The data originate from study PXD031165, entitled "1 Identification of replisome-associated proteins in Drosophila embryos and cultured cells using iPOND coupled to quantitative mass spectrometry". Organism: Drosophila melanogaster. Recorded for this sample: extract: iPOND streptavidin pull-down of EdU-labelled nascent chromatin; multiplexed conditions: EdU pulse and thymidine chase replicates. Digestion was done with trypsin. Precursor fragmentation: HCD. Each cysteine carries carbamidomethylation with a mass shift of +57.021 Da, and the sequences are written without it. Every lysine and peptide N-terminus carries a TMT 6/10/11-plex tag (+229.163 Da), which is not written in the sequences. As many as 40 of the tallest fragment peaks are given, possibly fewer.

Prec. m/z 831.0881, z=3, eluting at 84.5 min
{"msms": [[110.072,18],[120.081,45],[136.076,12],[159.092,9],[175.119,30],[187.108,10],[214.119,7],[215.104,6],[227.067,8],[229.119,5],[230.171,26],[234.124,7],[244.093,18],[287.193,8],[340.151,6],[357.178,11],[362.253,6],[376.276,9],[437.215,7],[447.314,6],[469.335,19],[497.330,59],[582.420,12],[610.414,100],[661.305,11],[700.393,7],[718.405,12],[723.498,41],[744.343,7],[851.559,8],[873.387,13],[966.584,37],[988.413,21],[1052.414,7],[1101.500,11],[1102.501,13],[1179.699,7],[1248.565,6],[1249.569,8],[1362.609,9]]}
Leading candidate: GPILLQDVNFLDEM[Oxidation]SHFDR
Reliability: 99%
Also possible: none close
Formula: C108[13C]4H172N27[15N]O34S
Monoisotopic mass: 2490.2416 Da
Matched intensity: 88%
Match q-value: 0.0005
Source protein: Catalase (Cat, P17336)
Precursor neutral mass: 2490.242 Da
Labelled peaks: [(110.07, "Imm-H"), (120.08, "Imm-F"), (175.12, "y1"), (187.11, "DV-CO internal"), (214.12, "VN internal"), (215.10, "DV internal"), (229.12, "LD internal"), (230.17, "cleaved tag"), (244.09, "QD internal"), (287.19, "b1"), (357.18, "LQD internal"), (437.22, "y3"), (469.34, "a3"), (497.33, "b3"), (582.42, "a4"), (610.41, "b4"), (661.31, "y5"), (723.50, "b5"), (744.34, "y6-CH4SO"), (851.56, "b6"), (873.39, "y7-CH4SO"), (966.58, "b7"), (988.41, "y8-CH4SO"), (1052.41, "y8"), (1101.50, "y9-CH4SO"), (1102.50, "y9-CH4SO iso1"), (1179.70, "b9"), (1248.57, "y10-CH4SO"), (1249.57, "y10-CH4SO iso1"), (1362.61, "y11-CH4SO")]